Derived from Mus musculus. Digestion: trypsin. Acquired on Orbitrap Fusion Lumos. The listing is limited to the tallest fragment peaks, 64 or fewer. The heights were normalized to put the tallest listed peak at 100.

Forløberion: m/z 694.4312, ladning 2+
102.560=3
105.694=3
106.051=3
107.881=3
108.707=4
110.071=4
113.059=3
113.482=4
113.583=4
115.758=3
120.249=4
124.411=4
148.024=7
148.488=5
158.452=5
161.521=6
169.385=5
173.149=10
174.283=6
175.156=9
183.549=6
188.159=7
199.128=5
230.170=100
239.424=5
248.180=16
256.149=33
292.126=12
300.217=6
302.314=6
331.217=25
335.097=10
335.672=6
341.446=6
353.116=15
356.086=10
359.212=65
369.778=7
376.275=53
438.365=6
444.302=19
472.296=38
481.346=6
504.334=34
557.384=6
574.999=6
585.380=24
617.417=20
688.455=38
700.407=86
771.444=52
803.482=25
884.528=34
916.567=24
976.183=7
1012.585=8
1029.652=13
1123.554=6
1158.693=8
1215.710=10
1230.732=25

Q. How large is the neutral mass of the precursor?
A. Subtract 1.00728 from the m/z and multiply the result by 2: 1386.848 Da.

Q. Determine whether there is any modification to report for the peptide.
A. Yes, namely a TMT 6/10/11-plex tag on the N-terminus and a TMT 6/10/11-plex tag on K8.

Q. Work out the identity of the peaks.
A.
230.17  cleaved tag
331.22  a1
359.21  b1
376.28  y1
444.30  a2
472.30  b2
504.33  y2
557.38  a3
585.38  b3
617.42  y3
688.46  y4
700.41  b4
771.44  b5
803.48  y5
884.53  b6
916.57  y6
1012.59  b7
1029.65  y7

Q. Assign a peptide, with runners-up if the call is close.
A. [TMT6plex]-EILDALQK[TMT6plex]
ID confidence: 99%

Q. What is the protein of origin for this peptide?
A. Nesprin-1 (Syne1, Q6ZWR6), residues 3002 to 3009.